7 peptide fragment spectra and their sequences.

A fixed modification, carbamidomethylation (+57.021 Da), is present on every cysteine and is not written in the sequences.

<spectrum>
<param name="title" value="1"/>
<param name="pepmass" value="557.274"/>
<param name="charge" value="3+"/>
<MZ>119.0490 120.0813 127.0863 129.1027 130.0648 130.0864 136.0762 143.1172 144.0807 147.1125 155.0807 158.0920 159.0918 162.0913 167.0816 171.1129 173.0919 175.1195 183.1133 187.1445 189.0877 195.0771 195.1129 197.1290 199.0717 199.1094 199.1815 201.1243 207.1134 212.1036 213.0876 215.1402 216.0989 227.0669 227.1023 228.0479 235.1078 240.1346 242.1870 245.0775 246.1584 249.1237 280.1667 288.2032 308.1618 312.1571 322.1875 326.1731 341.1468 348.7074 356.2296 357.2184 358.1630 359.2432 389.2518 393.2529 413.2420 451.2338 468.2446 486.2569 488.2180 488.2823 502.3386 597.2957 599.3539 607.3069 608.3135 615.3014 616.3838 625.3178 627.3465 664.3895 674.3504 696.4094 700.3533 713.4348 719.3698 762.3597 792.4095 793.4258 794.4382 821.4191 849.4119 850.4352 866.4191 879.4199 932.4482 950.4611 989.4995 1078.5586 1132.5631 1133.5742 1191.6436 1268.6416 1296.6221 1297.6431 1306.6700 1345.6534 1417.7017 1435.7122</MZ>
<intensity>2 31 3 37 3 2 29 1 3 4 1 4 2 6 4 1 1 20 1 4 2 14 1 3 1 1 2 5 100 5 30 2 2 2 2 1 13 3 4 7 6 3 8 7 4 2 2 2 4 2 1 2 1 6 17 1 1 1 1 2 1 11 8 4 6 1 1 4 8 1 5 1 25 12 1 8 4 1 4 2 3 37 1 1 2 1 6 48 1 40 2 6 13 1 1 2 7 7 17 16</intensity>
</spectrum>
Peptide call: SFEDIKEFGEEIAR
Posterior probability: 99%
Share of listed intensity explained: 55%
Peak labels: y1 (175.1195) | y2 (246.1584) | y3 (359.2432) | y4 (488.2823) | y6 (674.3504) | y7 (821.4191) | y8 (950.4611) | y9 (1078.5586) | y10 (1191.6436) | y11 (1306.6700) | y12 (1435.7122) | b2 (235.1078) | y1-NH3 (158.0920) | y8-H2O (932.4482) | y12-H2O (1417.7017) | a2 (207.1134) | ED-H2O internal (227.0669) | IK internal (242.1870) | ED internal (245.0775) | EDI internal (358.1630) | EDIK internal (486.2569) | F immonium (120.0813)

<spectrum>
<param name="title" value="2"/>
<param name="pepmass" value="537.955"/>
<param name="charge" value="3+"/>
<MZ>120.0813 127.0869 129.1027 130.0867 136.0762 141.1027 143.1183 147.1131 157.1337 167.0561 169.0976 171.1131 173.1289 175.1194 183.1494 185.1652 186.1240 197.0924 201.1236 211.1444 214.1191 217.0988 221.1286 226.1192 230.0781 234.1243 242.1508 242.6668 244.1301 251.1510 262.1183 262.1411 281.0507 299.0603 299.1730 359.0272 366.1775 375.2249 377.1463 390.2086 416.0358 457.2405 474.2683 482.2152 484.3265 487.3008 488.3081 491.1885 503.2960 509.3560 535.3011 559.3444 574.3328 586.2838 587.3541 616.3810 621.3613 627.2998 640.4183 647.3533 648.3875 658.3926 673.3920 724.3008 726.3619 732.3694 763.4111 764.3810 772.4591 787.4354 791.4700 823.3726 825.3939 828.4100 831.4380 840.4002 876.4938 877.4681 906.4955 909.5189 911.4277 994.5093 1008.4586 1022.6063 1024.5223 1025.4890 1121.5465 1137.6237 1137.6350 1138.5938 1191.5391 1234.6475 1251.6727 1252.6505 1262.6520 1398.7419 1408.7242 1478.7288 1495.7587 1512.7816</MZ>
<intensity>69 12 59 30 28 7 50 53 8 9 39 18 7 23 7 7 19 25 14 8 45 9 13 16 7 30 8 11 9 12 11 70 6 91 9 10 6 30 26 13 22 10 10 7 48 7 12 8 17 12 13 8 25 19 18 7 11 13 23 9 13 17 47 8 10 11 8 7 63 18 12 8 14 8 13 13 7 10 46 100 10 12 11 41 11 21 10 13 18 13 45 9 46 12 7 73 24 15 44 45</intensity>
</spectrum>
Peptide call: VNFNDLHVNALIDK
Posterior probability: 99%
Share of listed intensity explained: 50%
Peak labels: y1 (147.1131) | y2 (262.1411) | y3 (375.2249) | y4 (488.3081) | y5 (559.3444) | y6 (673.3920) | y7 (772.4591) | y8 (909.5189) | y9 (1022.6063) | y10 (1137.6237) | y11 (1251.6727) | y12 (1398.7419) | y13 (1512.7816) | b2 (214.1191) | b7 (840.4002) | y1-H2O (129.1027) | y1-NH3 (130.0867) | y2-H2O (244.1301) | y9-NH3 2+ (503.2960) | y11-NH3 (1234.6475) | y13-NH3 (1495.7587) | b2-NH3 (197.0924) | b7-NH3 (823.3726) | a2 (186.1240) | ND internal (230.0781) | NF-CO internal (234.1243) | LH internal (251.1510) | NF internal (262.1183) | NAL internal (299.1730) | DLH internal (366.1775) | FND internal (377.1463) | NFND internal (491.1885) | F immonium (120.0813)

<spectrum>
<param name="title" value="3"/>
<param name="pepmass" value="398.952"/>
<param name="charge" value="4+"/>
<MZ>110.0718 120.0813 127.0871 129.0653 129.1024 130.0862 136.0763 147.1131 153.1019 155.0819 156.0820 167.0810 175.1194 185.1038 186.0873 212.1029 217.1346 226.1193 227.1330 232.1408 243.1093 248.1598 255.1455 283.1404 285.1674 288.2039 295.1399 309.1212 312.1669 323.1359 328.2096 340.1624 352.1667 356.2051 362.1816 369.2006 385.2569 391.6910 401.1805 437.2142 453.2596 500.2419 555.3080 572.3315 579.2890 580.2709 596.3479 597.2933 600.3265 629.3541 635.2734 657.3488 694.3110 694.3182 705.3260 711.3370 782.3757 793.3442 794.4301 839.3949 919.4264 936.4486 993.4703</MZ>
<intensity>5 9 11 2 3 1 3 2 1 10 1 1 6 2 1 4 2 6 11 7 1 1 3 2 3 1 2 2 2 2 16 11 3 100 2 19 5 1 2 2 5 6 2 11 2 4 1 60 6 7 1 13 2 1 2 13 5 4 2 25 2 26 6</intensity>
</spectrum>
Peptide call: RAGAPFGPGANPMHGR
Posterior probability: 99%
Share of listed intensity explained: 88%
Peak labels: y1 (175.1194) | y2 (232.1408) | y3 (369.2006) | y3 2+ (185.1038) | y4 (500.2419) | y5 (597.2933) | y6 (711.3370) | y7 (782.3757) | y7 2+ (391.6910) | y8 (839.3949) | y9 (936.4486) | y10 (993.4703) | b3 (285.1674) | b4 (356.2051) | b5 (453.2596) | b5 2+ (227.1330) | b6 (600.3265) | b7 (657.3488) | y5-NH3 (580.2709) | y6-NH3 (694.3110) | y9-NH3 (919.4264) | a4 (328.2096) | a6 (572.3315) | a7 (629.3541) | GP-CO internal (127.0871) | AG internal (129.0653) | GP internal (155.0819) | AN internal (186.0873) | NP internal (212.1029) | GAP internal (226.1193) | GAN internal (243.1093) | ANP internal (283.1404) | PGAN internal (340.1624) | PGANP internal (437.2142) | H immonium (110.0718) | F immonium (120.0813)

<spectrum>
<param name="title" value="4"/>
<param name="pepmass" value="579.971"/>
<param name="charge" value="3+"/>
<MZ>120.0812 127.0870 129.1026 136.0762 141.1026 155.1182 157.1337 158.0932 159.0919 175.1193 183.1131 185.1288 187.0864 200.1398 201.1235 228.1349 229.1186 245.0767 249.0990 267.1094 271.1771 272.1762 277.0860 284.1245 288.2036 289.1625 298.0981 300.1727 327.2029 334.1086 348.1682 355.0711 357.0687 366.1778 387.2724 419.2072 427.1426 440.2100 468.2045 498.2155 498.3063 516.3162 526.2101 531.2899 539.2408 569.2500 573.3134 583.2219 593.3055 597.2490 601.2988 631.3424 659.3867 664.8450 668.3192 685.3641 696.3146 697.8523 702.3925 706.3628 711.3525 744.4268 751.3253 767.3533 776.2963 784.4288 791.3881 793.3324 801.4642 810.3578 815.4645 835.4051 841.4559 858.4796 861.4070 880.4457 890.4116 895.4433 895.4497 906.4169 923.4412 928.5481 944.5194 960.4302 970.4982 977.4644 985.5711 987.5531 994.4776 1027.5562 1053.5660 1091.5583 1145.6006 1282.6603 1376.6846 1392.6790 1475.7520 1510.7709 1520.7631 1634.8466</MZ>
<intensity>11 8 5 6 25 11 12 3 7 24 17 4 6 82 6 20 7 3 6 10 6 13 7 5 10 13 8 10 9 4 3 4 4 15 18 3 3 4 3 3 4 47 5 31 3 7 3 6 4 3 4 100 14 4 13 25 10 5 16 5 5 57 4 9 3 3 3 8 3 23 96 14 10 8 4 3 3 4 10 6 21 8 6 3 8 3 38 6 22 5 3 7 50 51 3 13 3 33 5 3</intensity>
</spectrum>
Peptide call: NLVEHCGIALDEVLR
Posterior probability: 99%
Share of listed intensity explained: 65%
Peak labels: y1 (175.1193) | y2 (288.2036) | y3 (387.2724) | y4 (516.3162) | y5 (631.3424) | y6 (744.4268) | y7 (815.4645) | y8 (928.5481) | y9 (985.5711) | y10 (1145.6006) | y11 (1282.6603) | y13 (1510.7709) | b2 (228.1349) | b3 (327.2029) | b5 (593.3055) | b7 (810.3578) | b8 (923.4412) | b9 (994.4776) | y1-NH3 (158.0932) | y2-NH3 (271.1771) | y4-H2O (498.3063) | b7-NH3 (793.3324) | b8-NH3 (906.4169) | a2 (200.1398) | a8 (895.4497) | IA-CO internal (157.1337) | IA internal (185.1288) | VE-CO internal (201.1235) | VE internal (229.1186) | DE internal (245.0767) | EH-H2O internal (249.0990) | EH internal (267.1094) | HC internal (298.0981) | VEH-H2O internal (348.1682) | VEH internal (366.1778) | EHC internal (427.1426) | HCGI internal (468.2045) | VEHC internal (526.2101)

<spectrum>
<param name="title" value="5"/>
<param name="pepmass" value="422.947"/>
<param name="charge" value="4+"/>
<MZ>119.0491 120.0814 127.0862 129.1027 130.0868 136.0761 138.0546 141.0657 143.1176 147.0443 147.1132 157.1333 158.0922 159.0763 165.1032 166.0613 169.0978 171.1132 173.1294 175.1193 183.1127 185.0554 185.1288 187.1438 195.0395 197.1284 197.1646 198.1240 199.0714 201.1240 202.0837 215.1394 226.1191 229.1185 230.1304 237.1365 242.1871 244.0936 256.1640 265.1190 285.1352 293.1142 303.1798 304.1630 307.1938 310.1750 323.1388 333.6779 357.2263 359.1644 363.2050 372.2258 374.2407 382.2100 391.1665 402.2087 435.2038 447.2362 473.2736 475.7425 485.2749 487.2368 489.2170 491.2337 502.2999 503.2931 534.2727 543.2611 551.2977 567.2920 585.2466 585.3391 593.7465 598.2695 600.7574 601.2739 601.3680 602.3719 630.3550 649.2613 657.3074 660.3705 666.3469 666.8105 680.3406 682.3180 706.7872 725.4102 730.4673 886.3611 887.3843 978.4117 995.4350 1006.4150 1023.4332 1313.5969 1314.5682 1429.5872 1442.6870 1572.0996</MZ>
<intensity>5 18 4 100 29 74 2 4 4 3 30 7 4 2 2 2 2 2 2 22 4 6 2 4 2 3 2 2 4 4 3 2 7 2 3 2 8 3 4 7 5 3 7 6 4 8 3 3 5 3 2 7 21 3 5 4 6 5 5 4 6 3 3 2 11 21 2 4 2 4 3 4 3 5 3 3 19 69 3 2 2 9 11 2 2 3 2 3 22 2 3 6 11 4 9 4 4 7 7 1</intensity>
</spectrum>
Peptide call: DNKEDHFHYEGGIK
Posterior probability: 99%
Share of listed intensity explained: 49%
Peak labels: y1 (147.1132) | y4 (374.2407) | y6 (666.3469) | y6 2+ (333.6779) | y7 2+ (402.2087) | y8 2+ (475.7425) | y12 3+ (487.2368) | b7 (886.3611) | b8 (1023.4332) | b9 2+ (593.7465) | b12 (1429.5872) | y1-H2O (129.1027) | y1-NH3 (130.0868) | y2-H2O (242.1871) | y5-H2O (485.2749) | y11-H2O (1313.5969) | y11-NH3 (1314.5682) | y11-H2O 2+ (657.3074) | y12-NH3 (1442.6870) | b5-NH3 2+ (293.1142) | b8-NH3 (1006.4150) | b9-NH3 2+ (585.2466) | b10-H2O 2+ (649.2613) | b12-NH3 2+ (706.7872) | a2 (202.0837) | a8 (995.4350) | EGG internal (244.0936) | F immonium (120.0814) | Y immonium (136.0761)

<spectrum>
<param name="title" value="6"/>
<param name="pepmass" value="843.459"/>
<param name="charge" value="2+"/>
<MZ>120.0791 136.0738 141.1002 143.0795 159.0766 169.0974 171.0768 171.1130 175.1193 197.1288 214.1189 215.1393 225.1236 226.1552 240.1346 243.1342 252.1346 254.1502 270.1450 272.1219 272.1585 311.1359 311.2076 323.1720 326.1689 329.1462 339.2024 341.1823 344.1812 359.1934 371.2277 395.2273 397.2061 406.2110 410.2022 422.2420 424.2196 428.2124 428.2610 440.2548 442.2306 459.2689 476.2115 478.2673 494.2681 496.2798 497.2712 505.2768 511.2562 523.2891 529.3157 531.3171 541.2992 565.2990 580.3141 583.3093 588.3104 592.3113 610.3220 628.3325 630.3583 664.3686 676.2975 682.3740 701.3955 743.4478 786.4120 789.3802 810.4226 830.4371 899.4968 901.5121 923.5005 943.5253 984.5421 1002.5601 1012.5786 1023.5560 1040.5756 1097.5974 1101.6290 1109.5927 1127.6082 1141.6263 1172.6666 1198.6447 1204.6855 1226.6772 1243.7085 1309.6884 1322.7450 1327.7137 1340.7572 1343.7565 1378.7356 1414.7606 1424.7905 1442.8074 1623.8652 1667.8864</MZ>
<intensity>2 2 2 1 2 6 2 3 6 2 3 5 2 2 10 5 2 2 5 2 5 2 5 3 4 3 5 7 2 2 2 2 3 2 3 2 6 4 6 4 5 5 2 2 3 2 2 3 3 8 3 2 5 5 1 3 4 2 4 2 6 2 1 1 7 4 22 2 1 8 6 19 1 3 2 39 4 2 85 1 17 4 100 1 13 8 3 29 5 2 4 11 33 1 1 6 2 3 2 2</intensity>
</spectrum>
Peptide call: LGTSTVSPIELENAVR
Posterior probability: 99%
Share of listed intensity explained: 48%
Peak labels: y1 (175.1193) | y4 (459.2689) | y5 (588.3104) | y6 (701.3955) | y7 (830.4371) | y8 (943.5253) | y9 (1040.5756) | y10 (1127.6082) | y11 (1226.6772) | y12 (1327.7137) | y12 2+ (664.3686) | y13 (1414.7606) | b2 (171.1130) | b3 (272.1585) | b4 (359.1934) | y9-NH3 (1023.5560) | y10-H2O (1109.5927) | b3-H2O (254.1502) | b4-H2O (341.1823) | b5-H2O (442.2306) | b6-H2O (541.2992) | b7-H2O (628.3325) | GT internal (159.0766) | IE-CO internal (215.1393) | IE-H2O internal (225.1236) | IE internal (243.1342) | LENA internal (428.2124)

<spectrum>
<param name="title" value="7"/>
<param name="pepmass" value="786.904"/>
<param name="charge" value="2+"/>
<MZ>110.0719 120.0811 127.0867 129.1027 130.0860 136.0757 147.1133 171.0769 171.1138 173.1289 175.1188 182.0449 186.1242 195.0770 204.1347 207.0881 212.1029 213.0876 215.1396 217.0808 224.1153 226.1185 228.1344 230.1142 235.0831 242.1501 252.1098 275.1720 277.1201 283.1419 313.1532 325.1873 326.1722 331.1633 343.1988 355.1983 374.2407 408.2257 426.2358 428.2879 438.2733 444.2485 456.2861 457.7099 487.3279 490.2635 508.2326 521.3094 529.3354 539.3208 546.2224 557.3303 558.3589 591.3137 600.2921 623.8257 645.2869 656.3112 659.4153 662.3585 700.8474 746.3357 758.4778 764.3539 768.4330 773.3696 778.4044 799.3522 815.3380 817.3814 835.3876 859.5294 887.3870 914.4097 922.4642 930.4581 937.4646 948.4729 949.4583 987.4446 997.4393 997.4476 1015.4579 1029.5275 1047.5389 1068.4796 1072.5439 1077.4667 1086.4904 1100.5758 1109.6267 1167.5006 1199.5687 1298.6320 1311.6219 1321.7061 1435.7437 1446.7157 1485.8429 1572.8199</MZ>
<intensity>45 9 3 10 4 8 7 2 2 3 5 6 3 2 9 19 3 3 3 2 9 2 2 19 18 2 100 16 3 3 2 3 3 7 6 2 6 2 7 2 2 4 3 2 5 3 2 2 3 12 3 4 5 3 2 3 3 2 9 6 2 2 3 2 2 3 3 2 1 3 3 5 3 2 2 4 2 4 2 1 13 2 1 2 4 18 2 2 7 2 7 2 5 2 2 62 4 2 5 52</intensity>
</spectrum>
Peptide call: HNPDSYTVTALVAGK
Posterior probability: 99%
Share of listed intensity explained: 59%
Peak labels: y1 (147.1133) | y2 (204.1347) | y3 (275.1720) | y4 (374.2407) | y5 (487.3279) | y6 (558.3589) | y7 (659.4153) | y8 (758.4778) | y9 (859.5294) | y11 (1109.6267) | y13 (1321.7061) | y14 (1435.7437) | b2 (252.1098) | b7 (815.3380) | b8 (914.4097) | b8 2+ (457.7099) | b9 (1015.4579) | b9 2+ (508.2326) | b10 (1086.4904) | b11 (1199.5687) | b11 2+ (600.2921) | b12 (1298.6320) | y1-H2O (129.1027) | y1-NH3 (130.0860) | y2-H2O (186.1242) | b2-NH3 (235.0831) | b9-H2O (997.4393) | b10-H2O (1068.4796) | a2 (224.1153) | p-NH3 2+ (778.4044) | VA internal (171.1138) | NP internal (212.1029) | PD internal (213.0876) | VAG internal (228.1344) | H immonium (110.0719) | Y immonium (136.0757)

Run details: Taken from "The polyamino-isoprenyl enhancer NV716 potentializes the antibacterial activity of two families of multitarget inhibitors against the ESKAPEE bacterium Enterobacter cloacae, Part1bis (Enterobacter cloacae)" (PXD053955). This sample is of Enterobacter cloacae origin. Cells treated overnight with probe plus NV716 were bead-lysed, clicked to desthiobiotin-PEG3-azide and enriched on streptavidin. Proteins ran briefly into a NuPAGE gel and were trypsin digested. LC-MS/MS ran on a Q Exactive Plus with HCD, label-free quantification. Cleaved with trypsin. For these measurements the instrument was Q Exactive Plus. Peaks come from MaxQuant's processed lists, in which most multiply charged fragments are given as 1+.